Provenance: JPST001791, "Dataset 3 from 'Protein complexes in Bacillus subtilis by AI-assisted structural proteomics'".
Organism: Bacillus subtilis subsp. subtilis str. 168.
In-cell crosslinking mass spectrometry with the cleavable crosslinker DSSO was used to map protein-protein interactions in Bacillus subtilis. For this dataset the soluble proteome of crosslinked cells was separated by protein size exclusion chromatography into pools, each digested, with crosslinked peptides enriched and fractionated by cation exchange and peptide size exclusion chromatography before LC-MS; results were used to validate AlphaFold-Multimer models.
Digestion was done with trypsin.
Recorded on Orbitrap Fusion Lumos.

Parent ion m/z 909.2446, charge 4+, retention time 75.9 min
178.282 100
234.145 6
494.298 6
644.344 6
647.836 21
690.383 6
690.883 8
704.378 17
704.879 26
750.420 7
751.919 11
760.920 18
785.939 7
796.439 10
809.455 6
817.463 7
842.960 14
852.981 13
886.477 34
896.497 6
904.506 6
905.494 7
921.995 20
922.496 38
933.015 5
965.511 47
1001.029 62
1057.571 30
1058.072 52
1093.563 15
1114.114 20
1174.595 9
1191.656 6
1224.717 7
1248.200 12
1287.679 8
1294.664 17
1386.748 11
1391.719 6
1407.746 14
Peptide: IIHTGVGAITESDIILASASNAIVIGFNVRPDGNAK
Certainty: 90%
Lower-ranked matches: none in contention
Monoisotopic mass: 3632.9526 Da; Share of listed intensity explained: 71%; Source protein: Translation initiation factor IF-2 (infB, P17889); Residues: 548-583; Organism: Bacillus subtilis; Residues whose order the peaks leave open: I1-D13, G26-K36
What each peak is: 1001.03: y20++ | 1058.07: y21++ M+1 | 965.51: y19++ | 922.50: y18++ M+1 | 886.48: y17++ | 1057.57: y21++ | 704.88: b14++ M+1 | 647.84: b13++ | 1114.11: y22++ | 922.00: y18++ | 760.92: b15++ | 1294.66: b13 | 704.38: b14++ | 1407.75: b14 | 842.96: y16++ | 852.98: b17++ | 751.92: b15-H2O++ | 1386.75: y13 | 1174.60: y11 | 1287.68: y12 | 785.94: y15++ | 750.42: y14++ | 817.46: b16++ | 644.34: y12++ | 896.50: b18++